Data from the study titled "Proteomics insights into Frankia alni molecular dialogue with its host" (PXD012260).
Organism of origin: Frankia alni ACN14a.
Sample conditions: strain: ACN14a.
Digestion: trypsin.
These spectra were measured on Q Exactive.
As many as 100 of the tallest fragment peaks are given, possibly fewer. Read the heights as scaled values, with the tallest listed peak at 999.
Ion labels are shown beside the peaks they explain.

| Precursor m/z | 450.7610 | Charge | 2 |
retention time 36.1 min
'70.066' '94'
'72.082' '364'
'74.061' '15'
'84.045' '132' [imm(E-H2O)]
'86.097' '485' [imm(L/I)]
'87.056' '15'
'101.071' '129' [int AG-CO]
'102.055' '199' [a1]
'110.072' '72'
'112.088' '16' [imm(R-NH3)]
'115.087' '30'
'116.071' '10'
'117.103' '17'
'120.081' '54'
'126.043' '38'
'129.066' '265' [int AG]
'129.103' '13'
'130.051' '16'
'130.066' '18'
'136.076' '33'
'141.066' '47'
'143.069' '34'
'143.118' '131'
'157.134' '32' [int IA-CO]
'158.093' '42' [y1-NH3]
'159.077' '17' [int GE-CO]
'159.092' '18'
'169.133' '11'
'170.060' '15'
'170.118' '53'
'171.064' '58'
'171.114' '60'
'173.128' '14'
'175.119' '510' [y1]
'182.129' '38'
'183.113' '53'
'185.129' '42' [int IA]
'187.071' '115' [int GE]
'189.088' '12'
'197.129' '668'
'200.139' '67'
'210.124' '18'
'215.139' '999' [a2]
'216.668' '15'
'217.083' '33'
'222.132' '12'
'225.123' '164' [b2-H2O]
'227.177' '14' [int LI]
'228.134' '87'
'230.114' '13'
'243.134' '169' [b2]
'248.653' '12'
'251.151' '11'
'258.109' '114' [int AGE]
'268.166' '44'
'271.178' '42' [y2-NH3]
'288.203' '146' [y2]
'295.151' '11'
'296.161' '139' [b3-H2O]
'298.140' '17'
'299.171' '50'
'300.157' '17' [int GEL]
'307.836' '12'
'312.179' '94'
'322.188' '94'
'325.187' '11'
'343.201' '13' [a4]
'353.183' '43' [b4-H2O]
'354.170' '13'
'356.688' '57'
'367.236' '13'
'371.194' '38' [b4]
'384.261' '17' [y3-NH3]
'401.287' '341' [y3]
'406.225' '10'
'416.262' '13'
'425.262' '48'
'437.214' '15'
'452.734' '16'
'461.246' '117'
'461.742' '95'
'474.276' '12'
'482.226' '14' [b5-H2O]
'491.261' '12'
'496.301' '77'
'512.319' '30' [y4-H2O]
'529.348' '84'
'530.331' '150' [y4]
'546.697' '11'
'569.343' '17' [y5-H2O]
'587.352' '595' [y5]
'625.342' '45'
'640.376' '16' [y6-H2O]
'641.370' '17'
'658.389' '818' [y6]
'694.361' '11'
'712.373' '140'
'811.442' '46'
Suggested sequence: EIAGELIR
Certainty: 99%
PTMs: none
Chemical formula: C39H69N11O13
Calculated monoisotopic mass: 899.5076 Da
Precursor error: -0.2 ppm
Explained intensity: 63%
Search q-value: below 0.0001
Species: Frankia alni
Measured neutral mass: 899.507 Da
Order not shown by the fragments: E1-I2